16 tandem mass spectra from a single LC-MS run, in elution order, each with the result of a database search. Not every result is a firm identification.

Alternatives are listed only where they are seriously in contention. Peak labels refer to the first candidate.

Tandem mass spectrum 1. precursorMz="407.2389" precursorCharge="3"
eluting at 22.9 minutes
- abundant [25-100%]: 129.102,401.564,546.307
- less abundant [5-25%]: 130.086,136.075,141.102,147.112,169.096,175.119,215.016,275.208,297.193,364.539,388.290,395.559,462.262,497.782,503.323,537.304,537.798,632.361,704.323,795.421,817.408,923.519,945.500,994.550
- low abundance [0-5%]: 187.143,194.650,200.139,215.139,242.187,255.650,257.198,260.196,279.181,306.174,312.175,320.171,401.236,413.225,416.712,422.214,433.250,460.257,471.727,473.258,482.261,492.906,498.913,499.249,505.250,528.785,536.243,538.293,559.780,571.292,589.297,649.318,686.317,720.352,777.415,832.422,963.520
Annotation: -
Candidates: no reliable match

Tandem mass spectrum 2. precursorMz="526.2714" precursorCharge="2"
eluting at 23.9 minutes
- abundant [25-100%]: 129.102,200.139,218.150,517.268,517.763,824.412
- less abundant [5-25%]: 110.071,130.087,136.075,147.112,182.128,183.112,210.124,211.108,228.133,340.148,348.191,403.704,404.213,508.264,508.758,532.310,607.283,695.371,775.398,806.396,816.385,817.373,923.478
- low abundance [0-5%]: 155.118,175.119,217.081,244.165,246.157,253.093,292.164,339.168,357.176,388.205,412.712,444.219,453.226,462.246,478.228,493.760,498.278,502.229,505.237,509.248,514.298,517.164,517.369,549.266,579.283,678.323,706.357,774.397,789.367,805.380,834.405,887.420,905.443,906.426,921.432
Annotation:
  129.102 y1-H2O
  130.087 y1-NH3
  136.075 imm(Y)
  147.112 y1
  200.139 a2
  210.124 b2-H2O
  211.108 b2-NH3
  218.150 y2
  228.133 b2
  292.164 int. YK
  339.168 b3-H2O
  340.148 b3-NH3
  348.191 y6++
  357.176 b3
  403.704 y7-H2O++
  404.213 y4
  412.712 y7++
  444.219 b8-H2O++
  453.226 b8++
  462.246 y8++
  478.228 int. EYKG
  502.229 b4-H2O
  514.298 y5-H2O
  517.268 precursor-H2O++
  517.763 precursor-NH3++
  532.310 y5
  695.371 y6
  806.396 y7-H2O
  816.385 b7-H2O
  817.373 b7-NH3
  824.412 y7
  834.405 b7
  887.420 b8-H2O
  905.443 b8
  923.478 y8
Candidates:
#1 QVEYKGEAK	99%
Mods: none | Theoretical neutral mass: 1050.5346 Da

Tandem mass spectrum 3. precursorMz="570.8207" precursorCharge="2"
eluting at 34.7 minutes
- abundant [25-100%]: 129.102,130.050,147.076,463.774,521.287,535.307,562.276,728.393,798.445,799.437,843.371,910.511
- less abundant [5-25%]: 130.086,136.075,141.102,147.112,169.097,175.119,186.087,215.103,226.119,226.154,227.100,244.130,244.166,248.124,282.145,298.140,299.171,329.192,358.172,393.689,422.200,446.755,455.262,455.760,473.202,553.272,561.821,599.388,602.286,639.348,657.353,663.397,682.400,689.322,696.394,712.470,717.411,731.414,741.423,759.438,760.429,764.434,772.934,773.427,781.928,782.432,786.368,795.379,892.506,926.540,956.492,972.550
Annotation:
  129.102 y1-H2O
  130.086 y1-NH3
  141.102 a2
  147.112 y1
  169.097 b2
  226.154 y2-H2O
  244.166 y2
  298.140 b3
  535.307 y9++
  561.821 precursor-H2O++
  599.388 y5
  712.470 y6
  972.550 y8
Candidates:
#1 APEMIVQKPK	90%
Mods: none | Theoretical neutral mass: 1139.6373 Da

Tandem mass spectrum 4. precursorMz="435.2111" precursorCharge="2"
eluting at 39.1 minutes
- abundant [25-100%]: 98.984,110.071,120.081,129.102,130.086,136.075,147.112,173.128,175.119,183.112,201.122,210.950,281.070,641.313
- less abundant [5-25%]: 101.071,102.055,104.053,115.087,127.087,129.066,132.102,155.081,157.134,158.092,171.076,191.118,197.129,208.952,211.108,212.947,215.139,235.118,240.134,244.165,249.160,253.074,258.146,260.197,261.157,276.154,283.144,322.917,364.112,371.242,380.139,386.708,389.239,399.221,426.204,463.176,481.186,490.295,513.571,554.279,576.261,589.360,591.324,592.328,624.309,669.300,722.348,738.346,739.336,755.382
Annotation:
  102.055 imm(E)
  110.071 imm(H)
  129.102 y1-H2O
  130.086 y1-NH3
  147.112 y1
  253.074 a2
  258.146 y2-H2O
  276.154 y2
  281.070 b2
  380.139 b3
  389.239 y3
  426.204 precursor-H2O++
  463.176 b4-H2O
  481.186 b4
  576.261 b5-H2O
  589.360 y5
Candidates:
#1 C(pyrocam)HVTIEK	75%
#2 something else	25%

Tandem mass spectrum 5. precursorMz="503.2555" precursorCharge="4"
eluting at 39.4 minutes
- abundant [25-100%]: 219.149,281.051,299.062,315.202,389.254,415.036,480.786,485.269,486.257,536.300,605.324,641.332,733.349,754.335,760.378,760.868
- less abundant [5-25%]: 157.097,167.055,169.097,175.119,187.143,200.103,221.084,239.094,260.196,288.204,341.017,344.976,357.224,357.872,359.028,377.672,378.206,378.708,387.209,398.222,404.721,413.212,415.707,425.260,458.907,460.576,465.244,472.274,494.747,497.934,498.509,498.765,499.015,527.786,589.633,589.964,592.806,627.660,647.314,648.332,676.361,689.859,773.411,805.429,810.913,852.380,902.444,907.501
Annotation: -
Candidates: none found

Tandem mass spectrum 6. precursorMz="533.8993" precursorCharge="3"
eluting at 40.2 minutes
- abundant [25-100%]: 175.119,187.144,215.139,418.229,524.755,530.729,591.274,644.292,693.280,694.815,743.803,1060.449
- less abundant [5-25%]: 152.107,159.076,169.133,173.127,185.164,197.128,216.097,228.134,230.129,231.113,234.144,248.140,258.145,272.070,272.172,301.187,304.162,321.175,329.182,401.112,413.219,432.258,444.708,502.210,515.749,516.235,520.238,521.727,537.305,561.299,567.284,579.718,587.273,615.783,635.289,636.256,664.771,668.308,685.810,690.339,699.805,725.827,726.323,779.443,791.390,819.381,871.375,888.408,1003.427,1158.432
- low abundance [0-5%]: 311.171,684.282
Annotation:
  159.076 int. TG
  175.119 y1
  187.144 a2
  197.128 b2-H2O
  215.139 b2
  216.097 int. TGG
  228.134 int. GGL
  258.145 int. EK
  301.187 a4
  304.162 y2
  311.171 b4-H2O
  329.182 b4
  432.258 y3
  444.708 y7-H3PO4++
  530.729 y9-H3PO4++
  561.299 y4
  579.718 y9++
  587.273 y10-H3PO4++
  615.783 y11-H3PO4++
  636.256 y10++
  644.292 y12-H3PO4++
  664.771 y11++
  684.282 y12-H2O++
  690.339 y5
  693.280 y12++
  694.815 y13-H3PO4++
  743.803 y13++
  819.381 y6
  888.408 y7-H3PO4
  1003.427 y8-H3PO4
  1060.449 y9-H3PO4
  1158.432 y9
Candidates:
#1 LTGGLGDS(ph)EEEKER	99%
Mods: phosphorylation on S8 | Theoretical neutral mass: 1598.6825 Da

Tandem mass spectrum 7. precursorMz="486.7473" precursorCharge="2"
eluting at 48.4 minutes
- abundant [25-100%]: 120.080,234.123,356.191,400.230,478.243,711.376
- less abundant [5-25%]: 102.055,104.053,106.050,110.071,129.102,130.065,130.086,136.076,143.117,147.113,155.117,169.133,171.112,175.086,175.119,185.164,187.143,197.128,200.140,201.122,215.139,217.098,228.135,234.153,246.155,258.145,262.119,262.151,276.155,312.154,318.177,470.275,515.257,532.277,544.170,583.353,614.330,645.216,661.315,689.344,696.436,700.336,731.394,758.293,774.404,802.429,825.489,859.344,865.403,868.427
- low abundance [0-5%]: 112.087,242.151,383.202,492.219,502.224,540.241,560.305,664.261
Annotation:
  112.087 imm(R-NH3)
  120.080 imm(F)
  169.133 int. PV-CO
  175.119 y1
  197.128 int. PV
  234.123 a2
  262.119 b2
  312.154 int. PVD
  356.191 y6++
  383.202 y3-NH3
  400.230 y3
  515.257 y4
  614.330 y5
  711.376 y6
Candidates:
#1 NFPVDPQR	99%
Mods: none | Theoretical neutral mass: 971.4825 Da

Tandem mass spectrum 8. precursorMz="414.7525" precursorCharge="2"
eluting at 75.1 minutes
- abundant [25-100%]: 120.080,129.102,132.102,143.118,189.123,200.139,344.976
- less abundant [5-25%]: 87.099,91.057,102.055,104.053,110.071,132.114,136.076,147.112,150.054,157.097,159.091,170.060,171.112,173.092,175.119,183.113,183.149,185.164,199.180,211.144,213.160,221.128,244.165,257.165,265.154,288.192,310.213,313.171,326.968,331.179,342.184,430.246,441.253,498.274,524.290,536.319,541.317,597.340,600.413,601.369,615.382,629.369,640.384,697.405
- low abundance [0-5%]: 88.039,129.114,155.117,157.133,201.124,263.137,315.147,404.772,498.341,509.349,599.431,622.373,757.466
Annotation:
  104.053 imm(M)
  132.102 y1
  171.112 y2-H2O
  183.113 b2-NH3
  189.123 y2
  200.139 b2
  288.192 y3
  310.213 int. PIV
  313.171 b3-H2O
  331.179 b3
  342.184 int. MPI
  441.253 int. MPIV
  524.290 b5-NH3
  541.317 b5
  622.373 b6-H2O
  629.369 y6
  640.384 b6
  697.405 b7
  757.466 y7
Candidates:
#1 AKMPIVGL	99%
Mods: none | Theoretical neutral mass: 827.4939 Da

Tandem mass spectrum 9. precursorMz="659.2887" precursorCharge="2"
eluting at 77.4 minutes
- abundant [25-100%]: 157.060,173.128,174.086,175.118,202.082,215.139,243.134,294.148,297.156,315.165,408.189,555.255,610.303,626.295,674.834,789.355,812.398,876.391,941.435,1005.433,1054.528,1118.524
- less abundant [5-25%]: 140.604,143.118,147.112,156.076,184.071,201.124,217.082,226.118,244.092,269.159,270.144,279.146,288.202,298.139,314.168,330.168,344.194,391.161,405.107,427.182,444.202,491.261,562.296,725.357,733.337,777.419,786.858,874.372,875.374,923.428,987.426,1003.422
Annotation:
  147.112 y1
  174.086 a2
  184.071 b2-H2O
  202.082 b2
  294.148 y2
  297.156 b3-H2O
  298.139 b3-NH3
  315.165 b3
  344.194 y3-CH4SO
  391.161 y3-NH3
  408.189 y3
  427.182 b4-NH3
  444.202 b4
  491.261 y4-CH4SO
  555.255 y4
  562.296 y5-CH4SO
  626.295 y5
Candidates:
#1 NSLESC(cam)AFNM(ox)K with an M+1 precursor	90%
Mods: carbamidomethylation on C6 and oxidation on M10 | Theoretical neutral mass: 1315.5537 Da

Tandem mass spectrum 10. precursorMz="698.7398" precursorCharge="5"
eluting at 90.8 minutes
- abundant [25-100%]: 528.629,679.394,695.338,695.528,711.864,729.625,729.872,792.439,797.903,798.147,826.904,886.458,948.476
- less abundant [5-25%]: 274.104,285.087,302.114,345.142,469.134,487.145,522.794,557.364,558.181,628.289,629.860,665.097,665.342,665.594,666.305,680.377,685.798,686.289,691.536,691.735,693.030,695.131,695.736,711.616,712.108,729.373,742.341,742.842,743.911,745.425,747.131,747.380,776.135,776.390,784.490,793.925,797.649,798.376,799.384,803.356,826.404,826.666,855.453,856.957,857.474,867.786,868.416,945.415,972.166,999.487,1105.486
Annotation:
  274.104 int. SDA
  302.114 b2
  345.142 int. SDAA
  522.794 y9++
  528.629 y14+++
  629.860 y11++
  679.394 y12++
  695.131 precursor-NH3^5
  695.338 precursor-NH3^5 isotope
  743.911 y13++
  792.439 y14++
  856.957 y15++
  886.458 y23+++
  948.476 y24+++
  972.166 y25+++
Candidates:
#1 WDSDAAWGMDRVEEKEPEVTISSIRPISER with an M+1 precursor	90%
Mods: none | Theoretical neutral mass: 3487.6678 Da

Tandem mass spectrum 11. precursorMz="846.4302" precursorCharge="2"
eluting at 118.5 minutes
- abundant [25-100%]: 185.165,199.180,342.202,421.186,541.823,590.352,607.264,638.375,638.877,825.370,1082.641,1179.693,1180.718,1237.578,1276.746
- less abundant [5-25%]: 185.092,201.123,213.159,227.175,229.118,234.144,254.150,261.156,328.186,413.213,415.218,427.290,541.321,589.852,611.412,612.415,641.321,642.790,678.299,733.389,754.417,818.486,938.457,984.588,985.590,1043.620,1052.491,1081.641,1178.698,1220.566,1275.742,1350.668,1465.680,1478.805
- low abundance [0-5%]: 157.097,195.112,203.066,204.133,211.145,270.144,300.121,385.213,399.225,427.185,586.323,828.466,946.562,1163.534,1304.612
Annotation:
  199.180 a2
  204.133 y2
  227.175 b2
  261.156 y3
  342.202 b3
  399.225 int. LDLG
  413.213 int. LGQN
  421.186 y4
  607.264 y5
  678.299 y6
  754.417 b7
  825.370 y7
  938.457 y8
  1052.491 y9
  1163.534 y10-NH3
  1220.566 y11-NH3
  1237.578 y11
  1350.668 y12
  1465.680 y13
Candidates:
#1 ILDLGQNIFAWC(cam)GGK	99%
Mods: carbamidomethylation on C12 | Theoretical neutral mass: 1690.8501 Da

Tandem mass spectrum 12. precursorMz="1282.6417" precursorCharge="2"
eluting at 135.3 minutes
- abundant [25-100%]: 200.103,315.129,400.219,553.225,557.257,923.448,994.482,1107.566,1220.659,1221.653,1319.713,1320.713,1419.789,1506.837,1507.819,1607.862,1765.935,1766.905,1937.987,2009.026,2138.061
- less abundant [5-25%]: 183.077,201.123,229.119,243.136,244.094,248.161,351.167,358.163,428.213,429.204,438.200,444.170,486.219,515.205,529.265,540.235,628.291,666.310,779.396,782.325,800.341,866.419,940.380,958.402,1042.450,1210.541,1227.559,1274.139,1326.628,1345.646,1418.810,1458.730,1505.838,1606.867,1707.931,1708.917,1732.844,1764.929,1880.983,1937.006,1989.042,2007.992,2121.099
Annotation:
  183.077 b2-NH3
  200.103 b2
  201.123 int. SL
  229.119 int. DI
  244.094 int. QD
  248.161 y2
  315.129 b3
  351.167 y3
  358.163 int. DIE
  400.219 a4
  428.213 b4
  438.200 y4
  486.219 int. QDIE
  540.235 b5-NH3
  553.225 y5
  557.257 b5
  628.291 b6
  666.310 y6
  779.396 y7
  782.325 b8-H2O
  800.341 b8
  866.419 y8
  923.448 y9
  958.402 b10
  994.482 y10
  1042.450 b11-NH3
  1107.566 y11
  1220.659 y12
  1221.653 y12 isotope
  1227.559 b13-H2O
  1274.139 precursor-NH3++
  1319.713 y13
  1326.628 b14-H2O
  1418.810 y14
  1505.838 y15
  1506.837 y15 isotope
  1606.867 y16
  1707.931 y17
  1764.929 y18
  1880.983 b20-H2O
  1937.006 y20
  2007.992 y21
Candidates:
#1 AQDIEAGDGTTSVVIIAGSLLDSCTK	99%
Mods: none | Theoretical neutral mass: 2563.2687 Da

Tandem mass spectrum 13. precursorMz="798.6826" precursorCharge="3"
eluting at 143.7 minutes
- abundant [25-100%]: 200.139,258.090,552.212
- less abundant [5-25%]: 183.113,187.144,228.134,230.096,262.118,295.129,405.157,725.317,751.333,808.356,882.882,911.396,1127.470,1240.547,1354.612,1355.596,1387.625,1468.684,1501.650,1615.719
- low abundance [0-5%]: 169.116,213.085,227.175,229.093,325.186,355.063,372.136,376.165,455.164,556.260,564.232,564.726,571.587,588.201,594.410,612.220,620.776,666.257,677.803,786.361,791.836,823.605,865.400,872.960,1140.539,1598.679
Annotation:
  200.139 a2
  213.085 int. PD
  228.134 b2
  229.093 int. NN
  230.096 int. PC(cam)-CO
  258.090 int. PC(cam)
  262.118 int. FN
  295.129 y2
  325.186 b3
  372.136 int. NPC(cam)
  376.165 int. FNN
  405.157 int. PC(cam)F
  455.164 y3
  552.212 y4
  666.257 y5
  677.803 b11++
  725.317 int. PDMMHL
  1354.612 b11
Candidates:
#1 NLPDMMHLWSEIFNNPC(cam)FE	90%
Mods: carbamidomethylation on C17 | Theoretical neutral mass: 2393.0279 Da

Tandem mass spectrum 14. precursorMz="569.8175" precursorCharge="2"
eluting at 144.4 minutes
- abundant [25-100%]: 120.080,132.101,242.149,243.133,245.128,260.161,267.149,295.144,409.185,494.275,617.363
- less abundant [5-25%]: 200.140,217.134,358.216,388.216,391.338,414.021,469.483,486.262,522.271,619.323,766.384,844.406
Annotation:
  120.080 imm(F)
  132.101 y1
  217.134 int. PF-CO
  242.149 y2-H2O
  243.133 y2-NH3
  245.128 int. PF
  260.161 y2
  267.149 a2
  295.144 b2
  409.185 b3
  494.275 a4
  522.271 b4
  617.363 y5
  619.323 b5
  766.384 b6
Candidates:
#1 FFNIPFLQL	99%
Mods: none | Theoretical neutral mass: 1137.6223 Da

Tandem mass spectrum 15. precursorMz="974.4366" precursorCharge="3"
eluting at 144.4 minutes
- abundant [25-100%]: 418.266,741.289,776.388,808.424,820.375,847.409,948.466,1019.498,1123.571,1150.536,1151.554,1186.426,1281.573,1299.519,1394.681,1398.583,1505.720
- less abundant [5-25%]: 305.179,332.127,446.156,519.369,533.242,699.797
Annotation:
  305.179 y3
  332.127 b3
  418.266 y4
  741.289 b6
  776.388 y7
  847.409 y8
  948.466 y9
  1019.498 y10
  1150.536 y11
  1186.426 b11
  1281.573 y12
  1299.519 b12
  1394.681 y13
  1398.583 b13
  1505.720 y14-NH3
Candidates:
#1 AMEDFFSDGGELVQIMMATANEDLSAK with an M+1 precursor	98%
Mods: none | Theoretical neutral mass: 2919.2976 Da

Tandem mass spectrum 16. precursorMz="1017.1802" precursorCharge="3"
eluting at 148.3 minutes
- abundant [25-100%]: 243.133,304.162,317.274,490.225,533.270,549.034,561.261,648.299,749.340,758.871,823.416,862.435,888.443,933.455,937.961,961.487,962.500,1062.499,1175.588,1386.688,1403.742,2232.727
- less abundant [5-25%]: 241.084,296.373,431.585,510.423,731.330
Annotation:
  243.133 int. LE
  304.162 y2
  490.225 y4
  561.261 y5
  648.299 y6
  731.330 y7-H2O
  749.340 y7
  823.416 y15++
  862.435 y8
  933.455 y9
  1062.499 y10
  1175.588 y11
  1386.688 y13-NH3
Candidates:
#1 LLSAMC(cam)IVGEESILEEVLEALTSAGEER with an M+1 precursor	90%
Mods: carbamidomethylation on C6 | Theoretical neutral mass: 3047.5043 Da

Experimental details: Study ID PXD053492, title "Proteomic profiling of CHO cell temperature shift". Origin (species): Cricetulus griseus. Recorded for this sample: strain: CHO-K1 (monoclonal antibody producing); material: cells; medium: SFM-II; treatment: 37 °C (no shift). Proteins were digested with trypsin. Instrument = Orbitrap Eclipse; fragmentation = HCD.